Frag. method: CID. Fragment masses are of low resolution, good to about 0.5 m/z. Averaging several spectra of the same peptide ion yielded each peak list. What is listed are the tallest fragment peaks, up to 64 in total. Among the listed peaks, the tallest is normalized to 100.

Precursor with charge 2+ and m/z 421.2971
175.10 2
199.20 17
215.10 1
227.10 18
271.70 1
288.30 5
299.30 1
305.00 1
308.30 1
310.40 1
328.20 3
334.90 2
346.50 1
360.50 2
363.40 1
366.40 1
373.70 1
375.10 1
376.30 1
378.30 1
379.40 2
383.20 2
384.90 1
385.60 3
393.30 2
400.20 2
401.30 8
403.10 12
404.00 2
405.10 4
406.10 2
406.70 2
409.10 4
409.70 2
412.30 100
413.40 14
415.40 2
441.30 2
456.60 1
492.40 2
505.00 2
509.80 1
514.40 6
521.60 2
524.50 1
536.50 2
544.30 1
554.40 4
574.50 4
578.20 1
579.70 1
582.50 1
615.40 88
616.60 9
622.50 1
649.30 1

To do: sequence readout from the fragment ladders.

With a charge of 2+, the precursor at m/z 421.2971 amounts to 840.580 Da as a neutral molecule.

For the y series, read from the C-terminus and start from water plus a proton (19.018):
y2 288.30: +269.28 = a gap that could be L/I + R
y3 401.30: +113.00 = L/I
y4 514.40: +113.10 = L/I
y5 615.40: +101.00 = T
From the last y ion to the whole peptide (MH+): 226.19 = a gap that could be E + P, or L/I + L/I

In the b series, reading runs from the N-terminus and begins at a proton (1.007):
b2 227.10: +226.09 = a gap that could be E + P, or L/I + L/I
b3 328.20: +101.10 = T
b4 441.30: +113.10 = L/I
b5 554.40: +113.10 = L/I
Mass difference, last b ion to MH+ minus H2O: 269.18 = a gap that could be L/I + R

The steps fix {226.09}TLL{269.28}, where a mass stands for residues that they leave open. I and L are not distinguished.

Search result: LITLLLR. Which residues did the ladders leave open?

226.09 Da is LI, whose residues add up to 226.168.
269.28 Da is LR, whose residues add up to 269.185.
Peptide mass: 840.580 Da (calculated).

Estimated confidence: 98%
Identified fragments: 288.30 -> y(2) | 401.30 -> y(3) | 514.40 -> y(4) | 615.40 -> y(5) | 227.10 -> b(2) | 328.20 -> b(3) | 441.30 -> b(4) | 554.40 -> b(5) | 199.20 -> a(2) | 412.30 -> precursor-H2O 2+ | 616.60 -> y(5) iso1